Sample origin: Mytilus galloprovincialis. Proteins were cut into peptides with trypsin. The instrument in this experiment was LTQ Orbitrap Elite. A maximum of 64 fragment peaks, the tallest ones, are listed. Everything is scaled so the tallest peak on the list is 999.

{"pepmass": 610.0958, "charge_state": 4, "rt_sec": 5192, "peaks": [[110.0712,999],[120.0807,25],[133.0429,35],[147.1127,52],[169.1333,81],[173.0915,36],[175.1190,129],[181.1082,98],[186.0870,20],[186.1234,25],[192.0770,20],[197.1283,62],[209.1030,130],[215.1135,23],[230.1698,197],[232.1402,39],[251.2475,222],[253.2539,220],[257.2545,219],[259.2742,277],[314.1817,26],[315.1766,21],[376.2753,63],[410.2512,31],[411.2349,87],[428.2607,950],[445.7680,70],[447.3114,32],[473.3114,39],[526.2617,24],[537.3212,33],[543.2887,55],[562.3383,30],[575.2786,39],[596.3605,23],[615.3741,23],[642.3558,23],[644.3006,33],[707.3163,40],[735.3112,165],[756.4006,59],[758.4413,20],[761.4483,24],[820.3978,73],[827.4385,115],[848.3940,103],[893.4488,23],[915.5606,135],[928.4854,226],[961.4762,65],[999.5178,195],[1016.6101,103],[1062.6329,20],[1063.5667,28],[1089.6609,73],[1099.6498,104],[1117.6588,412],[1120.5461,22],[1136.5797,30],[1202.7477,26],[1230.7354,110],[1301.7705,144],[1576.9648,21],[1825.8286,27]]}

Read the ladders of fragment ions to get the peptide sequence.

With a charge of 4+, the precursor at m/z 610.0958 amounts to 2436.354 Da as a neutral molecule.

Here is the y series, read from the C-terminus and starting from water plus a proton (19.018):
y1 175.1190: +156.1012 = R
y2 232.1402: +57.0212 = G
y4 428.2607: +196.1205 = perhaps P + V (order unknown)
y5 543.2887: +115.0280 = D
y6 642.3558: +99.0671 = V
y7 756.4006: +114.0448 = N
y8 827.4385: +71.0379 = A
y9 928.4854: +101.0469 = T
y10 999.5178: +71.0324 = A
y11 1136.5797: +137.0619 = H
Gap from the last y ion to MH+: 1300.78 = a gap, left open

b ions read from the N-terminal end; the starting point is a proton (1.007):
b? 915.5606: +914.5533 = a gap, left open
b? 1016.6101: +101.0495 = T
b? 1117.6588: +101.0487 = T
b? 1230.7354: +113.0766 = L/I
b? 1301.7705: +71.0351 = A

What the steps support is <gap 914.5533>TTLAHATANVD<gap 196.1205>GR; they leave the rest open. L stands for leucine or isoleucine, which have the same mass.

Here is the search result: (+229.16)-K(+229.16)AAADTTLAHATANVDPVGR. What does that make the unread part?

914.5533 Da is (+229.16)-K(+229.16)AAAD, whose residues add up to 914.559.
196.1205 Da is PV, whose residues add up to 196.121.
Calculated mass 2436.349 Da; observed 2436.354 Da.

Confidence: 0.99
Peak identities:
175.1190 → y1+
232.1402 → y2+
428.2607 → y4+
543.2887 → y5+
642.3558 → y6+
756.4006 → y7+
827.4385 → y8+
928.4854 → y9+
999.5178 → y10+
1136.5797 → y11+
915.5606 → b5+
1016.6101 → b6+
1117.6588 → b7+
1230.7354 → b8+
1301.7705 → b9+
215.1135 → y2-NH3+
314.1817 → y3-NH3+
410.2512 → y4-H2O+
411.2349 → y4-NH3+
526.2617 → y5-NH3+
1099.6498 → b7-H2O+
1089.6609 → a7+
1202.7477 → a8+
169.1333 → int. PV-CO
173.0915 → int. AT
181.1082 → int. AH-CO
186.0870 → int. AN
197.1283 → int. PV
209.1030 → int. AH
110.0712 → imm(H)
230.1698 → whole tag